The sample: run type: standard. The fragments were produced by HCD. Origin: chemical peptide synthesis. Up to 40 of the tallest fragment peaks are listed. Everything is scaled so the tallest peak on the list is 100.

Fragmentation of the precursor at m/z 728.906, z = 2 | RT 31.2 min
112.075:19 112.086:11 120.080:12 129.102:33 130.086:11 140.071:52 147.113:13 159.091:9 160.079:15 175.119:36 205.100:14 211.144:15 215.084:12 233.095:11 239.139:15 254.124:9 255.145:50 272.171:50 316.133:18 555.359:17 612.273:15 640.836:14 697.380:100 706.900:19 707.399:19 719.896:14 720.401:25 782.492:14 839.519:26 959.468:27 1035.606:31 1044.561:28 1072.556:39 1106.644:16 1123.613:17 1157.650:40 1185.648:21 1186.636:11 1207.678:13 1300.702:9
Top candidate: MTTAGRGNLGLIPR
Confidence in the match: 99%
Runners-up: n/a
Modified residues: none | Monoisotopic mass: 1455.7980 Da | Backbone bonds with an ion: 8 of 13
Fragment ions:
- 175.119: y1 +R
- 272.171: y2 +P
- 555.359: y5 +GLI
- 782.492: y7 +NL
- 839.519: y8 +G
- 233.095: b2 +MT
- 959.468: b10
- 1072.556: b11 +L
- 1185.648: b12 +I
- 255.145: y2-NH3
- 1035.606: y10-NH3
- 1106.644: y11-NH3
- 1207.678: y12-NH3
- 215.084: b2-H2O
- 316.133: b3-H2O
- 205.100: a2
- 1044.561: a11
- 1157.650: a12
- 719.896: precursor-H2O++
- 720.401: precursor-NH3++
- 211.144: int. IP
- 112.086: imm. R-NH3